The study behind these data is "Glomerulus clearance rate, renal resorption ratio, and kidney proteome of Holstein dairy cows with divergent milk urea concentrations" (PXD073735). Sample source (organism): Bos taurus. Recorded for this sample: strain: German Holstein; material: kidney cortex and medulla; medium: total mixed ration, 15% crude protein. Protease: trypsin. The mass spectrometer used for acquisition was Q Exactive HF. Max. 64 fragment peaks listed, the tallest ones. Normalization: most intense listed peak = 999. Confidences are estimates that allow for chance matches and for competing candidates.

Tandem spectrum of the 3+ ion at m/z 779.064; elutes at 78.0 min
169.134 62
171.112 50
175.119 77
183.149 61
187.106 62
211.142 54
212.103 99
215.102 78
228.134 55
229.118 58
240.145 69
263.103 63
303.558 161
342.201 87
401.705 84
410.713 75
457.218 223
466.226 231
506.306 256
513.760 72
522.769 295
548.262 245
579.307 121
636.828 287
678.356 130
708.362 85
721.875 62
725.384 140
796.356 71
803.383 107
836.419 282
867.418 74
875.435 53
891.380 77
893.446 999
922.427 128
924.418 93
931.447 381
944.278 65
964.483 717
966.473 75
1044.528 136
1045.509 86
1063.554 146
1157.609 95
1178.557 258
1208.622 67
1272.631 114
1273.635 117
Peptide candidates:
- M[Oxidation]RPFPGTQLLDVAGGTGDIAFR - 0.99
Modified residues: oxidation on M1
Formula: C103H163N29O31S
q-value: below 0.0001
From protein: 2-methoxy-6-polyprenyl-1,4-benzoquinol methylase, mitochondrial (COQ5, Q0P5A2)
Position in protein: 102-123
Precursor neutral mass: 2334.170 Da
Order not fixed by the main ion series: M1-F4, P5-T7, G15-T16, G17-D18, I19-F21
Labelled peaks: 171.112 = internal-VA, 175.119 = y1, 187.106 = internal-DV-CO, 215.102 = internal-DV, 228.134 = internal-VAG, 229.118 = internal-LD, 240.145 = b2-CH4SO, 342.201 = internal-LLD, 457.218 = b8-H2O²⁺, 466.226 = b8²⁺, 506.306 = y4, 513.760 = b9-H2O²⁺, 522.769 = b9²⁺, 548.262 = b4, 579.307 = b10²⁺, 636.828 = b11²⁺, 678.356 = y6, 721.875 = b13²⁺, 803.383 = b7, 836.419 = y8, 875.435 = y9-H2O, 893.446 = y9, 931.447 = b8, 964.483 = y10, 1044.528 = b9, 1063.554 = y11, 1157.609 = b10, 1272.631 = b11, 1273.635 = y13-H2O